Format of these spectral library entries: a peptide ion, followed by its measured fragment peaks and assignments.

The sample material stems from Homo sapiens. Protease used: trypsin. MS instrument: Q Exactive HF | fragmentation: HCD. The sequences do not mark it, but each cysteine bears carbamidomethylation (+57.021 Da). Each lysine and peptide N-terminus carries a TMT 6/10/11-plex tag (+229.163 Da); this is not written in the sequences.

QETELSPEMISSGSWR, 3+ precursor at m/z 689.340
136.076  205; 157.097  238 "internal SP-CO"; 158.092  115 "y1-NH3+"; 159.092  282 "W immonium"; 175.119  328 "y1+"; 183.113  98 "internal LS-H2O"; 185.092  80 "internal SP"; 199.071  71; 199.108  319 "internal PE-CO"; 201.123  144 "internal LS";
217.082  144; 217.137  69; 226.119  135; 227.103  596 "internal PE"; 230.170  331 "cleaved tag"; 230.177  289; 240.134  73; 244.129  112; 274.103  381; 312.155  59;
314.135  79 "internal SPE"; 327.145  68; 344.172  181 "y2-NH3+"; 355.161  156; 358.143  160 "internal PEM"; 358.228  182 "b1+"; 361.198  70 "y2+"; 369.177  94; 373.172  103; 376.276  126;
384.297  406; 387.187  106; 430.193  168; 487.272  283 "b2+"; 501.287  73; 505.252  115 "y4+"; 547.360  282; 570.309  86 "b3-H2O+"; 575.252  214 "y5-NH3+"; 588.319  257 "b3+";
592.284  205 "y5+"; 614.371  67; 634.392  664; 643.412  59; 673.337  57; 674.318  119; 679.316  679 "y6+"; 699.351  78 "b4-H2O+"; 717.362  1000 "b4+"; 747.476  164;
792.400  318 "y7+"; 802.397  110; 802.449  190 "a5+"; 803.399  151; 830.446  433 "b5+"; 848.523  276; 885.459  58; 889.484  90 "a6+"; 899.468  232 "b6-H2O+"; 917.478  377 "b6+";
923.440  287 "y8+"; 1052.483  142 "y9+"; 1143.573  115 "b8+"; 1149.535  158 "y10+"
Assignment confidence: almost certain

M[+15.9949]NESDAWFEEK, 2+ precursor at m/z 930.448
120.081  36 "F immonium"; 138.055  38; 159.092  76 "W immonium"; 173.150  86; 175.156  49; 176.160  77; 186.153  87; 188.160  98; 230.170  1000 "cleaved tag"; 230.176  81;
273.212  41; 285.212  103; 313.207  129; 344.212  64; 356.213  43; 373.240  147; 376.276  346 "y1+"; 377.206  34 "b1+"; 399.255  42; 415.249  42;
427.250  95 "b2-CH4SO+"; 472.272  58; 487.307  53 "y2-H2O+"; 505.318  285 "y2+"; 528.298  125; 544.348  35; 556.293  165 "b3-CH4SO+"; 571.341  34; 572.345  49; 615.329  39;
616.351  44 "y3-H2O+"; 634.361  200 "y3+"; 643.325  69 "b4-CH4SO+"; 686.367  38; 687.315  58; 700.383  35; 701.387  73; 758.351  677 "b5-CH4SO+"; 758.407  71; 781.428  296 "y4+";
801.393  33; 817.446  80; 822.349  46 "b5+"; 829.389  278 "b6-CH4SO+"; 845.440  54; 862.930  221; 889.442  47; 898.448  557 "p-CH4SO++"; 967.508  138 "y5+"; 987.474  131;
1015.468  137 "b7-CH4SO+"; 1038.546  244 "y6+"; 1153.575  54 "y7+"; 1162.536  88 "b8-CH4SO+"; 1240.604  94 "y8+"; 1291.580  69 "b9-CH4SO+"; 1294.617  45; 1420.617  44 "b10-CH4SO+"; 1483.687  43 "y10+"; 1567.728  39;
1623.759  41; 1637.768  66; 1638.763  126; 1640.775  98
Assignment confidence: almost certain

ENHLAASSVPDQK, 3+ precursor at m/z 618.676
110.072  269 "H immonium"; 115.087  30 "internal AA-CO"; 120.081  42; 136.076  81; 143.082  31 "internal AA"; 173.150  35; 175.119  165; 176.160  44; 176.166  37; 185.092  75 "internal PD-CO";
185.128  86 "internal LA"; 188.160  40; 213.087  78 "internal PD"; 230.170  679 "cleaved tag"; 230.177  170; 255.145  29; 272.172  395; 283.150  41; 291.663  468; 301.243  113;
305.159  32; 305.661  815 "b3++"; 329.238  183; 331.218  58 "a1+"; 344.213  30; 348.206  149; 358.711  62 "y4++"; 359.212  97 "b1+"; 362.203  555 "b4++"; 376.276  334 "y1+";
384.297  52; 397.722  618 "b5++"; 400.276  109; 433.240  212 "b6++"; 445.261  41 "a2+"; 457.297  43; 467.751  81 "b7-H2O++"; 473.256  356 "b2+"; 476.756  31 "b7++"; 486.324  39 "y2-H2O+";
487.308  158 "y2-NH3+"; 501.324  58; 502.261  94; 504.334  583 "y2+"; 519.334  57; 533.277  29; 563.281  30; 582.320  234 "a3+"; 593.287  48 "b3-NH3+"; 609.312  40;
610.315  1000 "b3+"; 635.357  31; 658.373  121; 673.357  72; 695.404  54 "a4+"; 716.414  694 "y4+"; 723.398  153 "b4+"; 794.436  121 "b5+"; 865.473  57 "b6+"; 963.463  34;
964.466  78; 1003.515  39; 1021.527  49 "b8-H2O+"; 1077.499  132
Assignment confidence: almost certain

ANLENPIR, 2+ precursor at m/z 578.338
110.072  56; 112.087  61 "R-NH3 immonium"; 115.087  74; 116.071  103; 136.076  39; 157.108  40 "y1-H2O+"; 158.092  138 "y1-NH3+"; 173.150  46; 175.119  960 "y1+"; 175.156  44;
176.160  50; 183.149  335 "internal PI-CO"; 185.127  57; 186.153  74; 188.160  105; 195.076  82; 200.139  48 "internal NL-CO"; 208.769  143; 211.144  158 "internal PI"; 212.103  42 "internal NP";
226.082  53; 228.134  63 "internal NL"; 230.170  809 "cleaved tag"; 230.177  175; 271.176  93 "y2-NH3+"; 273.212  212 "a1+"; 291.134  48; 299.192  43; 301.207  246 "b1+"; 308.160  48;
325.187  65 "internal NPI"; 325.223  44; 357.177  49 "internal NLE"; 368.229  409 "y3-NH3+"; 376.275  183; 384.296  73; 385.256  210 "y3+"; 387.255  65 "a2+"; 415.250  535 "b2+"; 482.272  249 "y4-NH3+";
499.299  425 "y4+"; 500.339  256 "a3+"; 528.334  451 "b3+"; 544.295  51; 628.341  64 "y5+"; 629.382  183 "a4+"; 657.377  833 "b4+"; 674.403  59; 726.399  92; 741.424  51 "y6+";
743.425  147 "a5+"; 754.390  69 "b5-NH3+"; 771.419  1000 "b5+"; 838.441  88 "y7-NH3+"; 855.468  151 "y7+"; 868.471  77 "b6+"; 926.505  135; 980.518  60; 981.514  69; 983.526  75;
997.542  260; 998.542  460; 1000.551  310; 1001.550  417
Assignment confidence: almost certain